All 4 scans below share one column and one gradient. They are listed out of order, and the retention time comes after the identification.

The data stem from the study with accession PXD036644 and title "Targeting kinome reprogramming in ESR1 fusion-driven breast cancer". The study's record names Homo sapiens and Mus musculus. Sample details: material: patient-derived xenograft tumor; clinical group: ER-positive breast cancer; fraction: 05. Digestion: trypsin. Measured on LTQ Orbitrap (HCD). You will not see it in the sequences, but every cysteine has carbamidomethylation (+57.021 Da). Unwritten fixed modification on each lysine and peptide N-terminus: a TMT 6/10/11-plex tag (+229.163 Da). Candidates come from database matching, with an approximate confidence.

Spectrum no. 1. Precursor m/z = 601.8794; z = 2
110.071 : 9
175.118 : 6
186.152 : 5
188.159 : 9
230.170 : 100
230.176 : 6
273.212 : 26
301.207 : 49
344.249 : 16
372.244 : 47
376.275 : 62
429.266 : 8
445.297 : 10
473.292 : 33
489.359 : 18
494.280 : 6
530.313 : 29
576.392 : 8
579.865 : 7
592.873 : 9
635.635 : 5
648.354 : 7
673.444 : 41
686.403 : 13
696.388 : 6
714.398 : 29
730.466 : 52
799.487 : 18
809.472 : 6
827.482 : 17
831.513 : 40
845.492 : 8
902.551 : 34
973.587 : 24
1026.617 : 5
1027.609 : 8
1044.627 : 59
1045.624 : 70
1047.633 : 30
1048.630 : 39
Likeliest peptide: AANLDLK [0.85] / another sequence or form [0.15]
Peak annotations: tag ion at 230.170 | a1 at 273.212 | b1 at 301.207 | a2 at 344.249 | b2 at 372.244 | y1 at 376.275 | y2 at 489.359 | parent-H2O(2+) at 592.873 | a5 at 686.403 | b5-H2O at 696.388 | b5 at 714.398 | a6 at 799.487 | b6-H2O at 809.472 | b6 at 827.482 | y5 at 831.513 | y6 at 902.551
Elution time: 36.5 minutes

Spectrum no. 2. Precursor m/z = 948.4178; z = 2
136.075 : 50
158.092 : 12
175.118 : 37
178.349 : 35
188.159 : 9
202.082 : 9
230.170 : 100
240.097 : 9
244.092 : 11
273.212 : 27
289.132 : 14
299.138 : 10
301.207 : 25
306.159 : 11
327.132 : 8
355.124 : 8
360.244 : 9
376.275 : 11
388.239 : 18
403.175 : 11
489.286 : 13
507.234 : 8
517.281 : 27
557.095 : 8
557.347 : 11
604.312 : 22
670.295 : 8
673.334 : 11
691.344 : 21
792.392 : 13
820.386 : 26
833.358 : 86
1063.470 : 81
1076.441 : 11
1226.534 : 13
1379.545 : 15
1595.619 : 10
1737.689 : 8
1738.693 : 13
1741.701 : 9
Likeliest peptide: ASESSEQDYYSNMR [0.99]
Peak annotations: imm. Y at 136.075 | y1-NH3 at 158.092 | y1 at 175.118 | SN internal at 202.082 | tag ion at 230.170 | QD internal at 244.092 | a1 at 273.212 | y2-NH3 at 289.132 | YY-CO internal at 299.138 | b1 at 301.207 | y2 at 306.159 | YY internal at 327.132 | a2 at 360.244 | b2 at 388.239 | y3-NH3 at 403.175 | a3 at 489.286 | y4 at 507.234 | b3 at 517.281 | b4 at 604.312 | y5 at 670.295 | b5-H2O at 673.334 | b5 at 691.344 | a6 at 792.392 | b6 at 820.386 | y6 at 833.358 | b8 at 1063.470 | y8 at 1076.441 | b9 at 1226.534 | y11 at 1379.545 | y13 at 1595.619
Elution time: 36.8 minutes

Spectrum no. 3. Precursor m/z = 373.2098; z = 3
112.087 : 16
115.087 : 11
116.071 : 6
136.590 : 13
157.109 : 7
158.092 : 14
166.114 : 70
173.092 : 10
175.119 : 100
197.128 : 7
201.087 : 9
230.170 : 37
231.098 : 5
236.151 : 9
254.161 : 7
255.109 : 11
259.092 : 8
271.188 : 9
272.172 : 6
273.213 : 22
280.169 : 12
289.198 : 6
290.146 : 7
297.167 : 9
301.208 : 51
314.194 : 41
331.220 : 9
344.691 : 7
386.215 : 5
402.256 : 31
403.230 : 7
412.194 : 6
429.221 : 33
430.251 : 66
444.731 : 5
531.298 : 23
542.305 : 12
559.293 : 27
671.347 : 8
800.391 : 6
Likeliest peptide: AEELDRR [0.98]
Peak annotations: imm. R-NH3 at 112.087 | y1-H2O at 157.109 | y1-NH3 at 158.092 | y2(2+) at 166.114 | y1 at 175.119 | tag ion at 230.170 | EE-CO internal at 231.098 | EE internal at 259.092 | a1 at 273.213 | y4(2+) at 280.169 | b1 at 301.208 | y2-NH3 at 314.194 | y2 at 331.220 | y5(2+) at 344.691 | a2 at 402.256 | y3-NH3 at 429.221 | b2 at 430.251 | a3 at 531.298 | y4-NH3 at 542.305 | b3 at 559.293 | y5-NH3 at 671.347 | y6-NH3 at 800.391
Elution time: 24.7 minutes

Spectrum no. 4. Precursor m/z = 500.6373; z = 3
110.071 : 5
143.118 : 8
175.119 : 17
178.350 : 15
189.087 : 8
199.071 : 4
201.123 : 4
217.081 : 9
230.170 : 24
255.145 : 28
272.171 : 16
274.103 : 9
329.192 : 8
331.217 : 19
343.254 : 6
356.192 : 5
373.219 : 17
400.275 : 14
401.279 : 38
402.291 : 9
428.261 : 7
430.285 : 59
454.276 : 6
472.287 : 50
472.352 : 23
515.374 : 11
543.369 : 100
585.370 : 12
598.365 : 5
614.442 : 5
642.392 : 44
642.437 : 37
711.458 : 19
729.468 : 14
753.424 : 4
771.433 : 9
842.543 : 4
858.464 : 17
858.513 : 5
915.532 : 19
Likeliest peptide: TVLVSEGIVTPR [0.99]
Peak annotations: y1 at 175.119 | SE-CO internal at 189.087 | SE-H2O internal at 199.071 | VT internal at 201.123 | SE internal at 217.081 | tag ion at 230.170 | y2-NH3 at 255.145 | y2 at 272.171 | SEG internal at 274.103 | b1 at 331.217 | y3-NH3 at 356.192 | y3 at 373.219 | a2 at 402.291 | b2 at 430.285 | y4-H2O at 454.276 | y4 at 472.287 | a3 at 515.374 | b3 at 543.369 | y5 at 585.370 | a4 at 614.442 | y6 at 642.392 | b4 at 642.437 | b5-H2O at 711.458 | b5 at 729.468 | y7-H2O at 753.424 | y7 at 771.433 | y8 at 858.464 | b6 at 858.513 | b7 at 915.532
Elution time: 61.8 minutes